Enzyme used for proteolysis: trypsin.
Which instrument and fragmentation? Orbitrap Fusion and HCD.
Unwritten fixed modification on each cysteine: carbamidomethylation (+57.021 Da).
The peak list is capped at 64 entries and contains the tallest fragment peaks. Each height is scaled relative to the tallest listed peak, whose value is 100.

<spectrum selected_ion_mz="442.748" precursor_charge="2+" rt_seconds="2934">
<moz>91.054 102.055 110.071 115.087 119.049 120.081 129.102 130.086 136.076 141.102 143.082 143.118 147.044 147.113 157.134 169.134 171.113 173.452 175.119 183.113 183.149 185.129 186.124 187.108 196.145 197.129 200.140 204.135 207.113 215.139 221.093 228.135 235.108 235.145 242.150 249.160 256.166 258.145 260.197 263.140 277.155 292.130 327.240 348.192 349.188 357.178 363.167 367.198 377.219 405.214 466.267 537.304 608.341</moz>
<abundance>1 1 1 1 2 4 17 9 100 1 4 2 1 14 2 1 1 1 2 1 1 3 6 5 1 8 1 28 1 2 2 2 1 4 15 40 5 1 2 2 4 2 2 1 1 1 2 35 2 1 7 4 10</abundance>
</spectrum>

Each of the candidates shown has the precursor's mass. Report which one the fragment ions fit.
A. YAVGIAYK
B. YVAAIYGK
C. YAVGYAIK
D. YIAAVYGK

D fits best. How many b and y ions match? 2 for A, 5 for B, 3 for C and 8 for D.

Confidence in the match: almost certain
Peak annotations:
  115.087 internal AA-CO
  129.102 y(1)-H2O+
  130.086 y(1)-NH3+
  136.076 immonium Y
  143.082 internal AA
  143.118 internal AV-CO
  147.113 y(1)+
  157.134 internal IA-CO
  171.113 internal AV
  185.129 internal IA
  186.124 y(2)-H2O+
  187.108 y(2)-NH3+
  204.135 y(2)+
  221.093 internal YG
  235.145 internal VY-CO
  242.150 internal AAV
  249.160 a(2)+
  256.166 internal IAA
  263.140 internal VY
  277.155 b(2)+
  348.192 b(3)+
  349.188 y(3)-H2O+
  367.198 y(3)+
  405.214 internal AAVY
  466.267 y(4)+
  537.304 y(5)+
  608.341 y(6)+